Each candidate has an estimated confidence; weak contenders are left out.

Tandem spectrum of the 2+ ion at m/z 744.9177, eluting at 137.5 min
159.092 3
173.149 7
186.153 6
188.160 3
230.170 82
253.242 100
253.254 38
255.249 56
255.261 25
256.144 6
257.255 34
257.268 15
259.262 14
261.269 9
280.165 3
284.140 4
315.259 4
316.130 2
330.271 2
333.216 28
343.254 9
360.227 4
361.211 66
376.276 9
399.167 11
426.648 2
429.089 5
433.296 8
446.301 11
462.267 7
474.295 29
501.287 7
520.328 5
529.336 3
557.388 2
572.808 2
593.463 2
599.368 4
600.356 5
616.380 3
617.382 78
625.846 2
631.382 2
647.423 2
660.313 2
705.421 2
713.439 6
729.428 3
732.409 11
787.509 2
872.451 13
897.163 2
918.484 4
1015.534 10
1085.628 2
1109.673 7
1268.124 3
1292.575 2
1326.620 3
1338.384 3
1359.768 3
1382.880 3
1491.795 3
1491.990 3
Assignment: [TMT6plex]-MLPWDPSGK[TMT6plex], probability 0.99
Modified residues: a TMT 6/10/11-plex tag on the N-terminus and a TMT 6/10/11-plex tag on K9 | Molecular formula: C63[13C]8H111N13[15N]2O17S | Calculated monoisotopic mass: 1487.8212 Da | Mass error: -0.2 ppm | Intensity explained: 47% | Species: Cyprinodon variegatus | Measured neutral mass: 1487.821 Da | Order not shown by the fragments: none
Fragment annotation:
376.276	y1+
433.296	y2+
520.328	y3+
617.382	y4+
732.409	y5+
918.484	y6+
1015.534	y7+
361.211	b1+
474.295	b2+
872.451	b5+
599.368	y4-H2O+
600.356	y4-NH3+
333.216	a1+
446.301	a2+
399.167	internal PWD
159.092	imm W
230.170	tag ion

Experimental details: The biological material was derived from Cyprinodon variegatus. Conditions of this sample: run type: fraction series; material: liver; sex: male; TMT mix: 5 ethinyl estradiol 100 ng/L pools and 5 solvent control (DMSO) pools; time: 7 days exposure. Enzyme used for proteolysis: trypsin. Mass spectrometer: LTQ Orbitrap Elite.